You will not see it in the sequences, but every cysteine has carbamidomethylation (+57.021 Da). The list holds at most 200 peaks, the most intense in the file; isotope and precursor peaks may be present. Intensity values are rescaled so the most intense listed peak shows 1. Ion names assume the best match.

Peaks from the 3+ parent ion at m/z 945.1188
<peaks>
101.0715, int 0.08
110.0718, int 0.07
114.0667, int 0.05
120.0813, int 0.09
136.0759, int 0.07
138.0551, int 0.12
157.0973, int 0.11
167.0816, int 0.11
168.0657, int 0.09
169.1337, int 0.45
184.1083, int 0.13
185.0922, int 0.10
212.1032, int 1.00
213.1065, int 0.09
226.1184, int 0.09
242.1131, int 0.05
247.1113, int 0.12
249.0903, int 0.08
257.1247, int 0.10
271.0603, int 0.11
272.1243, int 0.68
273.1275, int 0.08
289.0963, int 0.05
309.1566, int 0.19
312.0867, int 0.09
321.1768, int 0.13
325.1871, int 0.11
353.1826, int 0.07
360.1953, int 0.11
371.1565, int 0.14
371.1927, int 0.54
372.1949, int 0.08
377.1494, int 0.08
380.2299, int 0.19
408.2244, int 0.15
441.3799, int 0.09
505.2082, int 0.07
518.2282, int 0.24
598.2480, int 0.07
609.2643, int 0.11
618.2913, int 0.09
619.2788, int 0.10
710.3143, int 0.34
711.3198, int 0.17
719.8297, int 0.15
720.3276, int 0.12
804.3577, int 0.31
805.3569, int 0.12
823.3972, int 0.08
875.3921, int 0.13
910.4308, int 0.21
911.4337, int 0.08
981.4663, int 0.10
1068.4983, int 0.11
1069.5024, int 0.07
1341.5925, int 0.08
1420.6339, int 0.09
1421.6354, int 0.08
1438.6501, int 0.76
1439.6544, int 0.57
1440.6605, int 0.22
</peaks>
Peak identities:
* 321.18 = y3
* 609.26 = y5
* 710.31 = y6
* 823.40 = y7
* 910.43 = y8
* 981.47 = y9
* 1068.50 = y10
* 1341.59 = y13
* 1438.65 = y14
* 719.83 = y14++
* 272.12 = b2
* 371.19 = b3
* 518.23 = b4
* 619.28 = b5
* 804.36 = b7
* 875.39 = b8
* 1420.63 = y14-H2O
* 353.18 = b3-H2O
* 157.10 = internal PS-CO
* 167.08 = internal PS-H2O
* 184.11 = internal PN-CO
* 185.09 = internal PS
* 212.10 = internal PN
* 242.11 = internal PSG
* 247.11 = internal VM[Oxidation]
* 249.09 = internal M[Oxidation]T
* 257.12 = internal QGA
* 289.10 = internal CQ
* 309.16 = internal PNP
* 325.19 = internal LPN
* 360.20 = internal IVM[Oxidation]
* 371.16 = internal PSGE
* 377.15 = internal M[Oxidation]TQ
* 408.22 = internal PNPV
* 101.07 = immonium Q
* 213.11 = internal PN iso1
* 273.13 = b2 iso1
* 372.19 = b3 iso1
* 711.32 = y6 iso1
* 720.33 = y14++ iso1
* 805.36 = b7 iso1
* 911.43 = y8 iso1
* 1069.50 = y10 iso1
* 1421.64 = y14-H2O iso1
* 1439.65 = y14 iso1
* 1440.66 = y14 iso2
Possible identities:
* [Carbamyl]-DIVM[Oxidation]TQGALPNPVPSGESASITCQSSK	0.90
PTMs: carbamylation on the N-terminus and oxidation on M4
Mass error: +2.7 ppm
Matched intensity: 83%
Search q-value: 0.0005
Taxon: Rattus norvegicus
Neutral mass: 2832.335 Da

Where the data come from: This one is from Rattus norvegicus. The sample: method: nanoLC-MS/MS, data-dependent acquisition, label-free. Proteins were subjected to digestion with trypsin.